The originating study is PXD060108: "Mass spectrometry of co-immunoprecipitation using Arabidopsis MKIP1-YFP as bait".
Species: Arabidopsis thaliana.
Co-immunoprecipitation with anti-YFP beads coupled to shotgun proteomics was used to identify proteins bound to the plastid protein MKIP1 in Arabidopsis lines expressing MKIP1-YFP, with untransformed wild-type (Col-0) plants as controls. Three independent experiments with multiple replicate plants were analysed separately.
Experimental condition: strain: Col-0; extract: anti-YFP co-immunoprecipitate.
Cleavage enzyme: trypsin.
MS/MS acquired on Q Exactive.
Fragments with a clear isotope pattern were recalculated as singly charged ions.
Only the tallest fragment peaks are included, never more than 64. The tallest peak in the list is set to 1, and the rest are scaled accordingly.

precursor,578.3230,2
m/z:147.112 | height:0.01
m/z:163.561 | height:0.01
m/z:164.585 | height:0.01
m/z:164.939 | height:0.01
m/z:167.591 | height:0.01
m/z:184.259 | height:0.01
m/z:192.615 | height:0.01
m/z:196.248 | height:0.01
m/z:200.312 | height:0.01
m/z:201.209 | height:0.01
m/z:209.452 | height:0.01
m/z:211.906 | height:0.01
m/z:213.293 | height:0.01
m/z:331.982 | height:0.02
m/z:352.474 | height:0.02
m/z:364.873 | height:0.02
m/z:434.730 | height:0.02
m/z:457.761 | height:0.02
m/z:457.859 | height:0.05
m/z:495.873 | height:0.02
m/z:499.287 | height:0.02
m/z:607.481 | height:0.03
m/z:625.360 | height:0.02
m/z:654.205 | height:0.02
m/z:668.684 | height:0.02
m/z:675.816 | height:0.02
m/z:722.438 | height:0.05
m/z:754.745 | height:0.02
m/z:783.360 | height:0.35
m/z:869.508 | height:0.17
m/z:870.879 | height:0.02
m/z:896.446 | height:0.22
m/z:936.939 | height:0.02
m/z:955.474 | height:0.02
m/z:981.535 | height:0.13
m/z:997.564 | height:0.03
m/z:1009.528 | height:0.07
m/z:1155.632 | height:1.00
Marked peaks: 147.112 (y1), 722.438 (y6), 869.508 (y7), 997.564 (y8), 499.287 (y8^2), 783.360 (b7), 896.446 (b8), 1009.528 (b9), 981.535 (a9), 1155.632 (p)
Match: SAQFVLDLLK + a sodium ion in place of a proton (+21.982 Da) (site open)
P(correct): 90%
Measured neutral mass: 1154.631 Da